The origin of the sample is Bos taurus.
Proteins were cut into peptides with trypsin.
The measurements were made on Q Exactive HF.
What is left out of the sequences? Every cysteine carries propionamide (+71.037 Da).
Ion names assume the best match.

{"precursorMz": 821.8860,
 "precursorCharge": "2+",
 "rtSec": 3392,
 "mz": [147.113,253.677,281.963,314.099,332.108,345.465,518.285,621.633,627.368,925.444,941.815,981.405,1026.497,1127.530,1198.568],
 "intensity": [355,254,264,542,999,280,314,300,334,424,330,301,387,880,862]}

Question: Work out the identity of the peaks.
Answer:
y1: 147.113
y5: 518.285
y8: 925.444
y9: 1026.497
y10: 1127.530
y11: 1198.568
b3: 332.108
b3-18: 314.099

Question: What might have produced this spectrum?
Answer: DTDLATTMFEAGKDK 0.99

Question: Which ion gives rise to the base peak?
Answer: Ion: b3. m/z: 332.108. Corresponds to the first 3 residues (DTD), charge 1+.